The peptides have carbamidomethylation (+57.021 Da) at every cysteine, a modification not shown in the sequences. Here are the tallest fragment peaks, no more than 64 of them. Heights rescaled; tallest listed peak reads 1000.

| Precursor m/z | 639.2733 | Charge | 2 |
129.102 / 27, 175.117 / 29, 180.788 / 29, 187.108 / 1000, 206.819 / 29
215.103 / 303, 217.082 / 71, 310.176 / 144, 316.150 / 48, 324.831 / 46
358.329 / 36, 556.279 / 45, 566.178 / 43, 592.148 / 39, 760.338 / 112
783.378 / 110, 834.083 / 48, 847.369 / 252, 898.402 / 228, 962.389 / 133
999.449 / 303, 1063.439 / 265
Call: DVTDSGM(ox)VM(ox)YK, confident, 99%
Elemental formula: C52H84N12O21S2 | Calculated monoisotopic mass: 1276.5315 Da | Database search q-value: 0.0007 | Neutral mass: 1276.532 Da
Assignments:
129.102 / 27 (y1-H2O), 175.117 / 29 (none), 180.788 / 29 (none), 187.108 / 1000 (a2), 206.819 / 29 (none)
215.103 / 303 (b2), 217.082 / 71 (int(TD)), 310.176 / 144 (y2), 316.150 / 48 (b3), 324.831 / 46 (none)
358.329 / 36 (none), 556.279 / 45 (y4), 566.178 / 43 (none), 592.148 / 39 (none), 760.338 / 112 (y6)
783.378 / 110 (none), 834.083 / 48 (none), 847.369 / 252 (y7), 898.402 / 228 (y8-CH4SO), 962.389 / 133 (y8)
999.449 / 303 (y9-CH4SO), 1063.439 / 265 (y9)

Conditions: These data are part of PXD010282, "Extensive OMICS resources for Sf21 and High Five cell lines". Species listed for the study: Spodoptera frugiperda and Trichoplusia ni. Experimental condition: strain: High Five; material: cells; extract: tryptic peptides, high pH reversed-phase prefractionated; method: MaxQuant Andromeda peak list, HCD FTMS. Proteins were subjected to digestion with trypsin. Note that fragments of known charge are reported as if singly charged.